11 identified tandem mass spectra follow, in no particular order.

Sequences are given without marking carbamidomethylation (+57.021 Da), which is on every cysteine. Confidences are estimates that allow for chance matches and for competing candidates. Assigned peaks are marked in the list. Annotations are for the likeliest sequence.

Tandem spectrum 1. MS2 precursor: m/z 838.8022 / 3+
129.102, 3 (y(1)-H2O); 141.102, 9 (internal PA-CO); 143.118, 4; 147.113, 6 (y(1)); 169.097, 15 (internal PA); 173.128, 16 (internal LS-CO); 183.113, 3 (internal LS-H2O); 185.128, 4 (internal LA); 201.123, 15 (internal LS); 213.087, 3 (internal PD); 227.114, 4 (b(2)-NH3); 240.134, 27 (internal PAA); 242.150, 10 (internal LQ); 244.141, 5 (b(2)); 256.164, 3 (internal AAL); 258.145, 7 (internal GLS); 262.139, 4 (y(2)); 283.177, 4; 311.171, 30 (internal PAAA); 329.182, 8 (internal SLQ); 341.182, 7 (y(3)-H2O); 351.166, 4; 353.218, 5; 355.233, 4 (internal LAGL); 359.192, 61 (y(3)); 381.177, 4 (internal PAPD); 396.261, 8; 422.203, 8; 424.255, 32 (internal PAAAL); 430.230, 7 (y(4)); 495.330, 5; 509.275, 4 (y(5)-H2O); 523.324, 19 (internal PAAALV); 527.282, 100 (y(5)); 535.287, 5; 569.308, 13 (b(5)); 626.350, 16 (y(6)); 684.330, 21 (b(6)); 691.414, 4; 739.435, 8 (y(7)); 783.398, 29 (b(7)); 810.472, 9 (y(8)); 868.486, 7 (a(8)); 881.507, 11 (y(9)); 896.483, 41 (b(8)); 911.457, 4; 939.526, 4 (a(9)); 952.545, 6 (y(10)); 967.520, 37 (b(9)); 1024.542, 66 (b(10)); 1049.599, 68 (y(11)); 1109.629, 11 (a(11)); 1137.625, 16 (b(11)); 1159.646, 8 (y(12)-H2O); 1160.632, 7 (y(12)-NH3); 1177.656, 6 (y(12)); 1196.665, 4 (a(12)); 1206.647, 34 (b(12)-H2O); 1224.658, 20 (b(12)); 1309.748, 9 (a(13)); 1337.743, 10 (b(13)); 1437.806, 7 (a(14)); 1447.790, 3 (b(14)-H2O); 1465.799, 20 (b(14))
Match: SRPLDDVLAGLSLQPAAALVPAPDK (firm)
Precursor mass error: -0.2 ppm | Matched intensity: 95% | Residues whose order the peaks leave open: S1-R2, P3-D5

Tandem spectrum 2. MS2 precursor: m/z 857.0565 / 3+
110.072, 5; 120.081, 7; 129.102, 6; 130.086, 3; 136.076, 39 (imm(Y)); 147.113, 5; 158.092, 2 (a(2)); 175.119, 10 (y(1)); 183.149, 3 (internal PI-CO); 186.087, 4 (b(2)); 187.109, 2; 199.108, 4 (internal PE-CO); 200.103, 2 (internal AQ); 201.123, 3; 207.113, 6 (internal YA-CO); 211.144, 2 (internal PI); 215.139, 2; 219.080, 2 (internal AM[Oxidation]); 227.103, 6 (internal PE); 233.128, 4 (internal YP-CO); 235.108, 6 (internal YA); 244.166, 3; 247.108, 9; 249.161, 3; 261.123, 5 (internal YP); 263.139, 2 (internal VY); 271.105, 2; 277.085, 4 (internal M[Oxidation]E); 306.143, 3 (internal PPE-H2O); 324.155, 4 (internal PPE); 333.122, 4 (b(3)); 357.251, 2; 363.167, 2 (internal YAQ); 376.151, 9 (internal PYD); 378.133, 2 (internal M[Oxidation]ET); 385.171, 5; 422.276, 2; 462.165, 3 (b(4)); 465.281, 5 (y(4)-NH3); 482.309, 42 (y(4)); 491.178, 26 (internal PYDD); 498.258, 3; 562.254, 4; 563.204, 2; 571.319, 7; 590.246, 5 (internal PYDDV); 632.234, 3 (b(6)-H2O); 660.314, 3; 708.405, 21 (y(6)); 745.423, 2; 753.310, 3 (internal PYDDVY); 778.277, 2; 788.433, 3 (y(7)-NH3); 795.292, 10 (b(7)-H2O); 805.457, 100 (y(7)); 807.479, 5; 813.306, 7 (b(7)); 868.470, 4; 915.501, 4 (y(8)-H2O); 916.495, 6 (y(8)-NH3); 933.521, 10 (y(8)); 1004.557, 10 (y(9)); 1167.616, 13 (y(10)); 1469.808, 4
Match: NAM[Oxidation]ETSYPYDDVYAQPPEPPIR (firm)
Precursor mass error: -0.1 ppm | Matched intensity: 81% | Protein's organism: Spodoptera frugiperda | Residues whose order the peaks leave open: N1-A2, T5-Y7, P8-V12, P17-E18, P19-I21

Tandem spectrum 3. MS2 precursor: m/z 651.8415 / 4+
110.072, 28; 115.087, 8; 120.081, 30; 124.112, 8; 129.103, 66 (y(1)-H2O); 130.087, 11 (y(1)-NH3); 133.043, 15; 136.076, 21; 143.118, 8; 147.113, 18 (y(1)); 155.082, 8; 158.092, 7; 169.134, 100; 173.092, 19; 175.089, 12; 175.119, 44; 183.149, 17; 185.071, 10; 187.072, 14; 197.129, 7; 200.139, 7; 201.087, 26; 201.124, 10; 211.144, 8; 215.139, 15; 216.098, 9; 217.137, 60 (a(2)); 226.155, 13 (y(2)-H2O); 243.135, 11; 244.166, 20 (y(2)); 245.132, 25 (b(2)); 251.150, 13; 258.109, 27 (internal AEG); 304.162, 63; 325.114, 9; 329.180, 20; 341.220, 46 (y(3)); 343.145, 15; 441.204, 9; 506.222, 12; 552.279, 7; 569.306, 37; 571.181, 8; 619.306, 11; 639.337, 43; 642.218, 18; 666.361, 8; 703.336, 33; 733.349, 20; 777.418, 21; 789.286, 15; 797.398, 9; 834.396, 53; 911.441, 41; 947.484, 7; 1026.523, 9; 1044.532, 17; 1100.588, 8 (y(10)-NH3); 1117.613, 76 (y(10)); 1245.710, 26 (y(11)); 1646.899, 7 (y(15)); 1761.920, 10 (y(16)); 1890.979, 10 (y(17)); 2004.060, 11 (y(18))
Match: LMAEGVLEDSSNIKPSRPPNQPPK (good)
Precursor mass error: -0.3 ppm | Matched intensity: 32% | Residues whose order the peaks leave open: L1-M2, A3-V6, S10-I13, P15-Q21

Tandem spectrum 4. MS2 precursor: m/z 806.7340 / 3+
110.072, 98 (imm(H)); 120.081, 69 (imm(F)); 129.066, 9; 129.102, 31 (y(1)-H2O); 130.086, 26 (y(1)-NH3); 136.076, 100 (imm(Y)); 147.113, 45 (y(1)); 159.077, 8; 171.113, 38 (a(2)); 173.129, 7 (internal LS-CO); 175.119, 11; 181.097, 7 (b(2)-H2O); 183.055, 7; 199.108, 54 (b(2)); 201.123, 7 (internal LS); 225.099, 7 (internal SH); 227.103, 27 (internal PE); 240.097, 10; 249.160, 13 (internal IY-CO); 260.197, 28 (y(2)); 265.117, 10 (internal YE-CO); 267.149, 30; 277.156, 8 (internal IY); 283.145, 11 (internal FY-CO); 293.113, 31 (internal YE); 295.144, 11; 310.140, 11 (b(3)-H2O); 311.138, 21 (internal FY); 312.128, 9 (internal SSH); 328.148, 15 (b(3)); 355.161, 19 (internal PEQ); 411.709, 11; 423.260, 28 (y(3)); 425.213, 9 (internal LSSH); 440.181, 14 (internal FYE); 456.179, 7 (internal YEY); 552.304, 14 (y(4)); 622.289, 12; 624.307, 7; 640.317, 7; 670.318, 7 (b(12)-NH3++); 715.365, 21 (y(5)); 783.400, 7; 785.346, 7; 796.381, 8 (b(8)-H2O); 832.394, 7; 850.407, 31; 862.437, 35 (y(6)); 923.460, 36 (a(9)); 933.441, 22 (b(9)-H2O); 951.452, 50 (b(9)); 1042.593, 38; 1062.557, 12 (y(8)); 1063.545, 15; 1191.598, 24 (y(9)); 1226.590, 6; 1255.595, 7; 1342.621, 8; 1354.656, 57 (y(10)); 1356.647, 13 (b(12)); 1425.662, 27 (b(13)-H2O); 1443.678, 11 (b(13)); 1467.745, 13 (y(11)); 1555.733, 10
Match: TPEQALSSHIYESIFYEYLK (firm)
Precursor mass error: +0.4 ppm | Matched intensity: 81% | Protein's organism: Spodoptera frugiperda | Residues whose order the peaks leave open: T1-P2, Q4-H9

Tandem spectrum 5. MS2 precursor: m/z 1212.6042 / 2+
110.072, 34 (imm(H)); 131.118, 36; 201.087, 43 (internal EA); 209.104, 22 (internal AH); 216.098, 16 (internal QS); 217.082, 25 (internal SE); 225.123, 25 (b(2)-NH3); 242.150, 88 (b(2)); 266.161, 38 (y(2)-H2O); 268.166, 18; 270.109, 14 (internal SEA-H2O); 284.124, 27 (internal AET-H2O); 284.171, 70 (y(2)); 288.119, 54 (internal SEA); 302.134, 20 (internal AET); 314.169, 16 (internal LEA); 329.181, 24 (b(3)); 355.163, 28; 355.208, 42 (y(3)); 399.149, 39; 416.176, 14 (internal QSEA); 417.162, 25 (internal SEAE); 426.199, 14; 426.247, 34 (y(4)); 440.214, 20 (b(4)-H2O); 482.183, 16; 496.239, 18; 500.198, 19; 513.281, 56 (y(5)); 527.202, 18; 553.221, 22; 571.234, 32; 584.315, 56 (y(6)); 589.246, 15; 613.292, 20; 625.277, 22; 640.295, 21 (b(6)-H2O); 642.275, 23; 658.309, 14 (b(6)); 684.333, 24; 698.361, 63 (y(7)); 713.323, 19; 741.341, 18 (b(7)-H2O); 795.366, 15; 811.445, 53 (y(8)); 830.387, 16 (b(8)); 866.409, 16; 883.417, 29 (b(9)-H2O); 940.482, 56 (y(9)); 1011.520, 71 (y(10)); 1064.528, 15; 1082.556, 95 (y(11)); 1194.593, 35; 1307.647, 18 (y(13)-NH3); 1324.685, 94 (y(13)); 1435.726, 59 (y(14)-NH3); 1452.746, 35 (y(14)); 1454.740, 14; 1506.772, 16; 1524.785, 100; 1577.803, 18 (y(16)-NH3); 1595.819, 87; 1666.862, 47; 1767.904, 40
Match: LQSEAETAAAQLEAAELNASAAHK (firm)
Precursor mass error: +0.4 ppm | Matched intensity: 65% | Residues whose order the peaks leave open: L1-Q2, E4-E6, T7-A8, L12-E13, H23-K24

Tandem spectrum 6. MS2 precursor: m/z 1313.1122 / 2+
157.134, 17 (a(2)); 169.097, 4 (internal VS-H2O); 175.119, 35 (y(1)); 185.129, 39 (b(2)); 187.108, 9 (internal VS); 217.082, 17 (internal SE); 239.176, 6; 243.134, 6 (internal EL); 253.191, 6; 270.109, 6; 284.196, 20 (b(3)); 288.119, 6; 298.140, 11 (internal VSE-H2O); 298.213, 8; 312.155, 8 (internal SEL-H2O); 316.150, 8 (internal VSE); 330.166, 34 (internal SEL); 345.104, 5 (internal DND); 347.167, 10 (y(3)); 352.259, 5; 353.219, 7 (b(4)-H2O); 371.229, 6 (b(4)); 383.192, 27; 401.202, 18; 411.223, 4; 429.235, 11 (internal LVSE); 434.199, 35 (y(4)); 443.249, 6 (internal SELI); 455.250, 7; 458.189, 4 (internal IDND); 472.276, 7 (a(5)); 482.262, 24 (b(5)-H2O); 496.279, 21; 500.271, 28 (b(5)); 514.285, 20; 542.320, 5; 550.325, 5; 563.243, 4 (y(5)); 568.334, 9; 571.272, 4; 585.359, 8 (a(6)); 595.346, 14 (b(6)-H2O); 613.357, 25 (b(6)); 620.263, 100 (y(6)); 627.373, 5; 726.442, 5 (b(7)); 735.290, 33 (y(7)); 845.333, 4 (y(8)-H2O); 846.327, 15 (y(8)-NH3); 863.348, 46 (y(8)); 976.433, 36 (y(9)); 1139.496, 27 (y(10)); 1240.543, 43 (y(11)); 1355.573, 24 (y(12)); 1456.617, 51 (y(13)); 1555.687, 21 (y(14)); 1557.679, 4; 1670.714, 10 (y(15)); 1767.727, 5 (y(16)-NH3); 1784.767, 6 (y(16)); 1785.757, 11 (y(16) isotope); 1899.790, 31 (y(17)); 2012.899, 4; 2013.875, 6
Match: ALVSELIDNDVTDTYIQDGESGDR (firm)
Precursor mass error: +0.3 ppm | Matched intensity: 83% | Protein's organism: Spodoptera frugiperda | Residues whose order the peaks leave open: A1-L2, G22-D23

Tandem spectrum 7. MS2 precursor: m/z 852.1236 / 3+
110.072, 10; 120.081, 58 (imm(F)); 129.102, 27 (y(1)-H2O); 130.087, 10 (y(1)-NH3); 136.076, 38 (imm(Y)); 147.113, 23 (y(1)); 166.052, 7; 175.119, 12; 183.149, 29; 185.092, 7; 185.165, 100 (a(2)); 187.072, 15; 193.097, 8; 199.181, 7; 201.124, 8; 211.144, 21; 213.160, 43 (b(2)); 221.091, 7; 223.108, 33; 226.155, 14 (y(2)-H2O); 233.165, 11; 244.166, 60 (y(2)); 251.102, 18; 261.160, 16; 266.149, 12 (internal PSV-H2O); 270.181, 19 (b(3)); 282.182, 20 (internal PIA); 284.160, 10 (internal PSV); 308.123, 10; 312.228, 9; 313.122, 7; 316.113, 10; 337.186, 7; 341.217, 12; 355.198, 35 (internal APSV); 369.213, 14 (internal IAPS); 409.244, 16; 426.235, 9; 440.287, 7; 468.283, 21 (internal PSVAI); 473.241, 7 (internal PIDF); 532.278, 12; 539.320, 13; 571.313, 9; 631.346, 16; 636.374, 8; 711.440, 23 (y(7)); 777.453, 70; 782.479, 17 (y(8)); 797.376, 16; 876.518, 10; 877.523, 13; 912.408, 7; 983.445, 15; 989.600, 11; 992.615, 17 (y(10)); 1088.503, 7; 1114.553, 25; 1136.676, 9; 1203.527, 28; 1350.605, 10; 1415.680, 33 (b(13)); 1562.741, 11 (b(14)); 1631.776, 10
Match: VIGYADGEREPIDFPIAPSVAIPK (good)
Precursor mass error: +0.4 ppm | Matched intensity: 51% | Residues whose order the peaks leave open: V1-I2, Y4-D13, P15-I16, P18-I22

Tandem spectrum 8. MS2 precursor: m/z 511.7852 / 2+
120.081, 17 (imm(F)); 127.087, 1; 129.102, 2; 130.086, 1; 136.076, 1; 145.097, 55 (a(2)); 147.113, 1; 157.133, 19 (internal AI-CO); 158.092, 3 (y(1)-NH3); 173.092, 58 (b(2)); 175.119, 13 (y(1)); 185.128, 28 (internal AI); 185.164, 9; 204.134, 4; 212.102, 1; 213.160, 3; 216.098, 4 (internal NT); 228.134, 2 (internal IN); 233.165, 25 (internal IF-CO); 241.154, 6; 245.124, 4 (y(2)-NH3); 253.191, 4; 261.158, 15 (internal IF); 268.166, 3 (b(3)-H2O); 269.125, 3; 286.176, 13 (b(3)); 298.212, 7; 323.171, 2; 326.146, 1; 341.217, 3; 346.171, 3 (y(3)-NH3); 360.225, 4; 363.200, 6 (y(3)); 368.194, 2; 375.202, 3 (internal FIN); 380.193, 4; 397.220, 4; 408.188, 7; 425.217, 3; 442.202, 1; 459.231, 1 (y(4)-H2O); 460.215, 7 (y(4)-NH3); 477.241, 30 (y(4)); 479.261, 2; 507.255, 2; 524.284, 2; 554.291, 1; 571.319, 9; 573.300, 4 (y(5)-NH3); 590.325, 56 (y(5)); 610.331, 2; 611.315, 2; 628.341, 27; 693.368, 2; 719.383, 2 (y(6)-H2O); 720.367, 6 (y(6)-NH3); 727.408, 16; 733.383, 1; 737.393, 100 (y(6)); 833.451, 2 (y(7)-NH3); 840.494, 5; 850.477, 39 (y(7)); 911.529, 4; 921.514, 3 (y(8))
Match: TAIFINTSR (firm)
Precursor mass error: +0.2 ppm | Matched intensity: 78% | Residues whose order the peaks leave open: T7-S8

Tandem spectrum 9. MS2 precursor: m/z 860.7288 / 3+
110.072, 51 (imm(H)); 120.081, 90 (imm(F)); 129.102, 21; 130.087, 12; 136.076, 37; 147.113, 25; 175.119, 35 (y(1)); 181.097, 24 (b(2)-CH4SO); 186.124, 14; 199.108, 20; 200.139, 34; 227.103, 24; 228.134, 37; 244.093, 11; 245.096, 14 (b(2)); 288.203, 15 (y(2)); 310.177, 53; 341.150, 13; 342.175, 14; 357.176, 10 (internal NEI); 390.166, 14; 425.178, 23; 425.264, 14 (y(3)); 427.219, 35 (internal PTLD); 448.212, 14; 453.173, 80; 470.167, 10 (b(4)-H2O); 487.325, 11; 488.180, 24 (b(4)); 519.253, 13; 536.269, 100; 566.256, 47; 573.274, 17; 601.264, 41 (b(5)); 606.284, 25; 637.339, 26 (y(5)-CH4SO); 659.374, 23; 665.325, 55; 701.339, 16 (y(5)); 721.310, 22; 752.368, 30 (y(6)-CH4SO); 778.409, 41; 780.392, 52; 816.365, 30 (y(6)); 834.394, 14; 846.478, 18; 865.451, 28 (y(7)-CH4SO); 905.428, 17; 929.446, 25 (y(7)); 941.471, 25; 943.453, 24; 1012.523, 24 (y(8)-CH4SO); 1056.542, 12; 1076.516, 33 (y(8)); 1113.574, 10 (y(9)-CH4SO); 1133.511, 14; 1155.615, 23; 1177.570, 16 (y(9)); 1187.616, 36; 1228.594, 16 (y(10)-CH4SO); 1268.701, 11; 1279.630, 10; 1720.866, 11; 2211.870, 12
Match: M[Oxidation]PNEIPTLDFNDTFLDM[Oxidation]EHLR (firm)
Precursor mass error: -1.0 ppm | Matched intensity: 37% | Residues whose order the peaks leave open: M1-P2, N3-E4, P6-D12, M17-E18

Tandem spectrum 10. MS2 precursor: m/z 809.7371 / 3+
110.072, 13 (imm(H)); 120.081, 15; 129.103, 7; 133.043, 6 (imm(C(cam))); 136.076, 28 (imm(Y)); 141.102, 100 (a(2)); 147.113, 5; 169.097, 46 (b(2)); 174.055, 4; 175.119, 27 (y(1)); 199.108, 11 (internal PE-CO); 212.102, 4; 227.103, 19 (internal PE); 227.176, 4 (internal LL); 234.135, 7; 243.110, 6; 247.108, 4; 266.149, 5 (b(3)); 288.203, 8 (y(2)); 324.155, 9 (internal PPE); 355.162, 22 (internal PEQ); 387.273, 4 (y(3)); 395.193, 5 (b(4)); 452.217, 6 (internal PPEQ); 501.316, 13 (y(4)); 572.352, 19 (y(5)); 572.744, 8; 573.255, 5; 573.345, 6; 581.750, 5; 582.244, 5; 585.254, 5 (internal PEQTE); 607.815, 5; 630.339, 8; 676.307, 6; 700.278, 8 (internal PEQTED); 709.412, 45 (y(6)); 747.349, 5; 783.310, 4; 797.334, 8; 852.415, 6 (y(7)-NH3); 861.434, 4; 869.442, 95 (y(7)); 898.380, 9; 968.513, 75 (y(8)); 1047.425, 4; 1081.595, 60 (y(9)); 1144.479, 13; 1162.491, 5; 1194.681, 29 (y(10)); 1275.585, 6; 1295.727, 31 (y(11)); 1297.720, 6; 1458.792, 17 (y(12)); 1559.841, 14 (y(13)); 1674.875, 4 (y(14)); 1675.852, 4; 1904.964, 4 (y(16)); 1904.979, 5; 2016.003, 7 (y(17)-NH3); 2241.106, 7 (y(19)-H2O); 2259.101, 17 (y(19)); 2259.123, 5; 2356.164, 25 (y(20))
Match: APPEQTEDTYTLLVCHANVIR (firm)
Precursor mass error: -0.2 ppm | Matched intensity: 82% | Residues whose order the peaks leave open: T6-E7

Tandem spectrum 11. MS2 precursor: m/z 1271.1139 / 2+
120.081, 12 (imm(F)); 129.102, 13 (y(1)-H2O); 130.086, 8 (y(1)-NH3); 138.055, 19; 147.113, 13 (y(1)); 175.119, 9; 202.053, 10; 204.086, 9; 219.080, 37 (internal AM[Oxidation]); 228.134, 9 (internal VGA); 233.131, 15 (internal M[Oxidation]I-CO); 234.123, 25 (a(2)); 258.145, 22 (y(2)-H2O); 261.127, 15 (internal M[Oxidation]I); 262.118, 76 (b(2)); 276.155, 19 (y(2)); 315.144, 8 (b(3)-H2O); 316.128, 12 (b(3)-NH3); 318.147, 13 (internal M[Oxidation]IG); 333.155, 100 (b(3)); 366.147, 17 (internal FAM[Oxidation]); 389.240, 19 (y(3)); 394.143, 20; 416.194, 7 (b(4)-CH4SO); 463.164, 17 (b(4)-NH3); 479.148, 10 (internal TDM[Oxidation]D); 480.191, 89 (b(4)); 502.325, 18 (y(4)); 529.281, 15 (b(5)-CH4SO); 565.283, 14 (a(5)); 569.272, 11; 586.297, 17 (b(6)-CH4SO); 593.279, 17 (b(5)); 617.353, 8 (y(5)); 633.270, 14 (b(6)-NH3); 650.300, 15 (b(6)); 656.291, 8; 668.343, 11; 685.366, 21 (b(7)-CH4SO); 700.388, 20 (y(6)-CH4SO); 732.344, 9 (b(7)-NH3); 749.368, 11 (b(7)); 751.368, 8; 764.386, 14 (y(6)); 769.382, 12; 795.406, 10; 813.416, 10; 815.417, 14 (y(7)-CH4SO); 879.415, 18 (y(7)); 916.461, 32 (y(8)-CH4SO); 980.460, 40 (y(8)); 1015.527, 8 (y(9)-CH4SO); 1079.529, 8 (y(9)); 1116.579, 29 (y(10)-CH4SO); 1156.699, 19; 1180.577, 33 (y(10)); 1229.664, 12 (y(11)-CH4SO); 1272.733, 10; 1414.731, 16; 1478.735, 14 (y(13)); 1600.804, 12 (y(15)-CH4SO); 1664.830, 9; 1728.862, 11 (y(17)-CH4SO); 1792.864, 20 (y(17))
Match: NFAM[Oxidation]IGVGAADGQITVTDM[Oxidation]DLIEK (firm)
Precursor mass error: -0.2 ppm | Matched intensity: 84% | Protein's organism: Spodoptera frugiperda | Residues whose order the peaks leave open: N1-F2, G8-D11, G12-I14

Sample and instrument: The study covers Spodoptera frugiperda and Trichoplusia ni. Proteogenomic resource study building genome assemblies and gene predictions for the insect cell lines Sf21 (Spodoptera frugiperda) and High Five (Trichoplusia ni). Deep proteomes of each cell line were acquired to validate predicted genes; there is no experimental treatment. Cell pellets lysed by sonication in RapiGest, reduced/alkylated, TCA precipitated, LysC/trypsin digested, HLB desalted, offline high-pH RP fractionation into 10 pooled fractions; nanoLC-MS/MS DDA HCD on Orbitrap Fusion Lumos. Protein digestion was performed with trypsin. These are deconvoluted peaks, so an ion of higher charge, the precursor included, can appear at its 1+ m/z.